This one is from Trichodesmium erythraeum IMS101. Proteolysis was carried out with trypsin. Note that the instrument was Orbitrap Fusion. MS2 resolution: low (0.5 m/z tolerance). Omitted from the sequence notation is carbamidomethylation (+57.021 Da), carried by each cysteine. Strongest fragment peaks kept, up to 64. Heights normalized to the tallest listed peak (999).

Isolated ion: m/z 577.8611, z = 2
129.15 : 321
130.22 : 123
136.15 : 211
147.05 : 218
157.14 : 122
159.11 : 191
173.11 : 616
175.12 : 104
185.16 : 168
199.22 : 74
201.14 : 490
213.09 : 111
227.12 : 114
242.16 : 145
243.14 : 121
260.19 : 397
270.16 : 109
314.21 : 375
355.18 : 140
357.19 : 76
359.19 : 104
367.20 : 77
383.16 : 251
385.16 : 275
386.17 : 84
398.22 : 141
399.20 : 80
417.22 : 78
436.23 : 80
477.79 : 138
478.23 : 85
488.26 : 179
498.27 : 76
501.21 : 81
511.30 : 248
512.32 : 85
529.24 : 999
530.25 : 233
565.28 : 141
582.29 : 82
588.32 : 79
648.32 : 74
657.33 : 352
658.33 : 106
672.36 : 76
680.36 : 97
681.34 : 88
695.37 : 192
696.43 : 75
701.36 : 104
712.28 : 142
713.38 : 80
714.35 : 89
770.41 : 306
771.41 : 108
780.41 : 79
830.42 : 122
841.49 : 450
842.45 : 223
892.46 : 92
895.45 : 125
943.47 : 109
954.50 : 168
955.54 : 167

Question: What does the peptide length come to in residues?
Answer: 11 residues long.

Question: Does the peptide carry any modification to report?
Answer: The answer is no.

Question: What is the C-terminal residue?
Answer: Lysine, symbol K.

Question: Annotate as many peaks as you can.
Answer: y1-H2O (129.15), y1 (147.05), a2 (173.11), b2 (201.14), y2-H2O (242.16), y2 (260.19), b3 (314.21), b4-H2O (367.20), b4 (385.16), b4 iso1 (386.17), y9^2 (477.79), b5 (498.27), y5 (529.24), y5 iso1 (530.25), y6 (657.33), y6 iso1 (658.33), y7 (770.41), y7 iso1 (771.41), b8 (780.41), y8 (841.49), y8 iso1 (842.45), b9 (895.45), y9 (954.50)

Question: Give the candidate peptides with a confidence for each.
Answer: SLLAIKPGDIK (near certain)